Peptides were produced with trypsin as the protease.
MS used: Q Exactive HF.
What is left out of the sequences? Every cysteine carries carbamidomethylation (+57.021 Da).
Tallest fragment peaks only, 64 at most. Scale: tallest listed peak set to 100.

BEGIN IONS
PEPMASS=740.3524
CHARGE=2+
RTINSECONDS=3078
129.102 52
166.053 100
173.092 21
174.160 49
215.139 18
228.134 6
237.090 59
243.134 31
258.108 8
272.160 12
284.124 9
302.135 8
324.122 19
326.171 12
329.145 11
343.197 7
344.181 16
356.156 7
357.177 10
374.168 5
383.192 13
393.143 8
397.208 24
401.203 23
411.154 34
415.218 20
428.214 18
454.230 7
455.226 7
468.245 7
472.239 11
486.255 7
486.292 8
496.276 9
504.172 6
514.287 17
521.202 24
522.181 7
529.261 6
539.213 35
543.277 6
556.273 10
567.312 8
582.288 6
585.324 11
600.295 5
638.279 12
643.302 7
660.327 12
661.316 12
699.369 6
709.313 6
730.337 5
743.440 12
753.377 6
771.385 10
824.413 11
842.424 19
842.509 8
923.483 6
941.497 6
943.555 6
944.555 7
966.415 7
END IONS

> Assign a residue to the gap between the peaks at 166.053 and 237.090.
Gap of 71.037 observed, consistent with residue mass 71.037 for alanine (A).

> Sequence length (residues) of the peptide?
Number of residues: 15.

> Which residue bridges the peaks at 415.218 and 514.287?
That is a gap of 99.069, so it matches valine (V) (residue mass 99.068).

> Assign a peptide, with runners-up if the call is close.
IETAVAADAVQSSAM(ox) - confident

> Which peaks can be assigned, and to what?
{"y1": 166.053, "y2": 237.090, "y5": 539.213, "y4": 411.154, "b2": 243.134, "y5-H2O": 521.202, "b4-H2O": 397.208, "int. ETAV": 401.203, "y2-CH4SO": 173.092, "b4": 415.218, "b9": 842.424, "y3": 324.122, "a2": 215.139, "b5": 514.287, "b3": 344.181, "b3-H2O": 326.171, "int. TAV": 272.160, "y6": 638.279, "int. AADA": 329.145, "b6": 585.324, "b9-H2O": 824.413, "b8": 771.385, "int. VAAD": 357.177, "int. ETA-H2O": 284.124, "b5-H2O": 496.276, "int. ETA": 302.135, "b6-H2O": 567.312, "y4-H2O": 393.143, "int. AAD": 258.108, "a5": 486.292, "y5-NH3": 522.181, "int. TAVA": 343.197, "y10": 966.415, "b10": 941.497, "b10-H2O": 923.483, "b8-H2O": 753.377, "int. VQ": 228.134, "y7": 709.313, "int. QSSA": 374.168}

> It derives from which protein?
Cell wall hydrolase (NAB2_3456, A0AAW3RB42, Lactiplantibacillus plantarum), residues 219 to 233; it is shared, with other genes numbering 3.

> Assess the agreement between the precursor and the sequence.
-1.4 ppm, based on a calculated m/z of 740.3534.

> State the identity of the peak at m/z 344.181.
mz=344.181; ion=b3; description=the first 3 residues (IET), charge 1+

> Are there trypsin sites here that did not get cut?
None.